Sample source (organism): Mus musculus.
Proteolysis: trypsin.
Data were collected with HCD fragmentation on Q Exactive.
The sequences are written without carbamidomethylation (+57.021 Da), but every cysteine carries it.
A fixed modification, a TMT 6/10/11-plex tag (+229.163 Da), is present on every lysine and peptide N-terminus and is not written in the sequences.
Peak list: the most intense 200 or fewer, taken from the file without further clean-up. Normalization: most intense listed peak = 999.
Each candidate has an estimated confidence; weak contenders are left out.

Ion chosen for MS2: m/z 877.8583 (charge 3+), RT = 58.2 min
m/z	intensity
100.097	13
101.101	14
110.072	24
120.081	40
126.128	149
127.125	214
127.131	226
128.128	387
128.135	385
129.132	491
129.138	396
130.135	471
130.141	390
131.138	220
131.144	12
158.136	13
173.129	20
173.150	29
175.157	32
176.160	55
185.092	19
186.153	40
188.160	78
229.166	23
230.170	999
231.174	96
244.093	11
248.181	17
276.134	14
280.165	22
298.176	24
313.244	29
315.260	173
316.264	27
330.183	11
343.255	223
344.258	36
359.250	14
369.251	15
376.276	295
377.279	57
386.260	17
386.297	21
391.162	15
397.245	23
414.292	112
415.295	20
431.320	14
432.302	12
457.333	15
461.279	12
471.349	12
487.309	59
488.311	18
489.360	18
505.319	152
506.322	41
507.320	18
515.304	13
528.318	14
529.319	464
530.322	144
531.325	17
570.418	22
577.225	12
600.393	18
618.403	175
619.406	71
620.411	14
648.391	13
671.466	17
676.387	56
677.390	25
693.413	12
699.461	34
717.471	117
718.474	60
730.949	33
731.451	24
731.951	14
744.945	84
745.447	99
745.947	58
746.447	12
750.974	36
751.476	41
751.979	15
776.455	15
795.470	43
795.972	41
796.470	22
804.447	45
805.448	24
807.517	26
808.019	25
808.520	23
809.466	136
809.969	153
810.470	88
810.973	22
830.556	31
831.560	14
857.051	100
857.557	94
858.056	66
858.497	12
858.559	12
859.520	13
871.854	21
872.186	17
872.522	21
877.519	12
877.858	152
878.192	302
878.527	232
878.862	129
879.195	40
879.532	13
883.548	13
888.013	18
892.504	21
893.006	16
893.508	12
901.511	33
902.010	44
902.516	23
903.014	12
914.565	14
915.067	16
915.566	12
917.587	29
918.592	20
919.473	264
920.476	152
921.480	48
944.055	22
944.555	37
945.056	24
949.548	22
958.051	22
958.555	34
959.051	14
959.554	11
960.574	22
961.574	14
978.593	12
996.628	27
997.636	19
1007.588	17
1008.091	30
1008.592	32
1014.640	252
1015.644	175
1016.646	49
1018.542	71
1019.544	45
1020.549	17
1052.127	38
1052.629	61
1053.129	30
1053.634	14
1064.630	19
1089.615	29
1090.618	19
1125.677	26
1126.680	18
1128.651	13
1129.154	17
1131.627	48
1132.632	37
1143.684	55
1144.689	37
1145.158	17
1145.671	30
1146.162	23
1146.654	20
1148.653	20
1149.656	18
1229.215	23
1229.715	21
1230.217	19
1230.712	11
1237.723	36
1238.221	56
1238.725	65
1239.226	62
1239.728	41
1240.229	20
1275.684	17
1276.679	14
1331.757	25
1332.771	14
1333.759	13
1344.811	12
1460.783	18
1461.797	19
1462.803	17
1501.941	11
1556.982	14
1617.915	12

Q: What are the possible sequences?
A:
#1 IADFQDVLKEPSIVLEK: high

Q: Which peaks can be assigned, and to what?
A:
imm F: 120.081
reporter ion: 126.128
reporter ion: 127.125
reporter ion: 127.131
reporter ion: 128.128
reporter ion: 128.135
reporter ion: 129.132
reporter ion: 129.138
reporter ion: 130.135
reporter ion: 130.141
reporter ion: 131.138
reporter ion: 131.144
internal-PS: 185.092
intact tag: 230.170
intact tag M+1: 231.174
internal-QD: 244.093
internal-FQ: 276.134
internal-PSI-H2O: 280.165
internal-PSI: 298.176
a1: 315.260
a1 M+1: 316.264
b1: 343.255
b1 M+1: 344.258
y1-NH3: 359.250
y1: 376.276
y1 M+1: 377.279
a2: 386.297
internal-DFQ: 391.162
internal-PSIV: 397.245
b2: 414.292
b2 M+1: 415.295
internal-LK: 471.349
y2-H2O: 487.309
y2-H2O M+1: 488.311
y2: 505.319
y2 M+1: 506.322
y2 M+2: 507.320
b3: 529.319
b3 M+1: 530.322
b3 M+2: 531.325
internal-VLK: 570.418
y3-H2O: 600.393
y3: 618.403
y3 M+1: 619.406
y3 M+2: 620.411
a4: 648.391
b4: 676.387
b4 M+1: 677.390
y4-H2O: 699.461
y4: 717.471
y4 M+1: 718.474
b9^2+: 744.945
b9^2+ M+1: 745.447
b9^2+ M+2: 745.947
b9^2+ M+3: 746.447
y9^2+: 750.974
y9^2+ M+1: 751.476
y9^2+ M+2: 751.979
a5: 776.455
b5: 804.447
b5 M+1: 805.448
y10^2+: 807.517
y10^2+ M+1: 808.019
y10^2+ M+2: 808.520
b10^2+: 809.466
b10^2+ M+1: 809.969
b10^2+ M+2: 810.470
b10^2+ M+3: 810.973
y5: 830.556
y5 M+1: 831.560
y11^2+: 857.051
y11^2+ M+1: 857.557
y11^2+ M+2: 858.056
y11^2+ M+3: 858.559
prec-H2O^3+: 871.854
prec-H2O^3+ M+1: 872.186
prec-H2O^3+ M+2: 872.522
prec^3+: 877.858
prec^3+ M+1: 878.192
prec^3+ M+2: 878.527
prec^3+ M+3: 878.862
b12-H2O^2+: 892.504
b12-H2O^2+ M+1: 893.006
b12-H2O^2+ M+2: 893.508
b12^2+: 901.511
b12^2+ M+1: 902.010
b12^2+ M+2: 902.516
b12^2+ M+3: 903.014
y12^2+: 914.565
y12^2+ M+1: 915.067
y12^2+ M+2: 915.566
y6: 917.587
y6 M+1: 918.592
b6: 919.473
b6 M+1: 920.476
b6 M+2: 921.480
b13^2+: 958.051
b13^2+ M+1: 958.555
b13^2+ M+2: 959.051
b13^2+ M+3: 959.554
y13^2+: 978.593
y7-H2O: 996.628
y7-H2O M+1: 997.636
b14^2+: 1007.588
b14^2+ M+1: 1008.091
b14^2+ M+2: 1008.592
y7: 1014.640
y7 M+1: 1015.644
y7 M+2: 1016.646
b7: 1018.542
b7 M+1: 1019.544
b7 M+2: 1020.549
y14^2+: 1052.127
y14^2+ M+1: 1052.629
y14^2+ M+2: 1053.129
y14^2+ M+3: 1053.634
y8-H2O: 1125.677
y8-H2O M+1: 1126.680
b16^2+: 1128.651
b16^2+ M+1: 1129.154
b8: 1131.627
b8 M+1: 1132.632
y8: 1143.684
y8 M+1: 1144.689
y16^2+: 1145.158
b10: 1617.915

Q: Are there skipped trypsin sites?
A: 1 (after K9).